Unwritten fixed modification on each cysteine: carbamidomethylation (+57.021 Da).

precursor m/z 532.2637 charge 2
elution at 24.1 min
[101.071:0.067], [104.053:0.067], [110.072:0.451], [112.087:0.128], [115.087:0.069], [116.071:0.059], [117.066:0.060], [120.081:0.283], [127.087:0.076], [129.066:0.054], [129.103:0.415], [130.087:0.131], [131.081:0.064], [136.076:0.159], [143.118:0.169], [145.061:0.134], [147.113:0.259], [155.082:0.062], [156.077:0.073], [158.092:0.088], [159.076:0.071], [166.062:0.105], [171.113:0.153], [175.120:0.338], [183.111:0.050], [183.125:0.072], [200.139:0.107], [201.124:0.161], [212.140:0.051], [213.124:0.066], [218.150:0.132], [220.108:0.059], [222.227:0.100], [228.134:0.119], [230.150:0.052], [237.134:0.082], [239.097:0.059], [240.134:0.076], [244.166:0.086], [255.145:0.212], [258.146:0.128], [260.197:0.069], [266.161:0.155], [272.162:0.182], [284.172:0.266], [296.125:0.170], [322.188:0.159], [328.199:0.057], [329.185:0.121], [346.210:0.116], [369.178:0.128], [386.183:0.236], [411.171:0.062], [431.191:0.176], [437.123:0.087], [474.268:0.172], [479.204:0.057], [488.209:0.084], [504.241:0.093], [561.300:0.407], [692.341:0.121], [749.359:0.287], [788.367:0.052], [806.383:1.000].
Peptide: SGLGGMSGAQAK - 99%
Formula: C42H74N14O16S
Precursor error: +0.1 ppm
Intensity explained: 45%
Protein's organism: Homo sapiens
Order not shown by the fragments: S1-G2, G8-A9
Annotation:
101.07: Q immonium
104.05: M immonium
117.07: a2
129.10: y1-H2O
130.09: y1-NH3
145.06: b2
147.11: y1
200.14: y2-H2O
201.12: y2-NH3
218.15: y2
228.13: internal-GLG
230.15: a3
240.13: b3-H2O
258.15: b3
328.20: y3-H2O
329.19: y3-NH3
346.21: y3
474.27: y5
561.30: y6
692.34: y7
749.36: y8
788.37: y9-H2O
806.38: y9

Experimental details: Taxonomy: Homo sapiens. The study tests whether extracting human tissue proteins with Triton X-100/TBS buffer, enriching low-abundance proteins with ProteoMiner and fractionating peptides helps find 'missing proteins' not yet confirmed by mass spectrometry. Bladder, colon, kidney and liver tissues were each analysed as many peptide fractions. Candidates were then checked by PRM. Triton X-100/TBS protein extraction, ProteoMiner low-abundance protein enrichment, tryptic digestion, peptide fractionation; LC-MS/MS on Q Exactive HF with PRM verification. Dissociation method: HCD.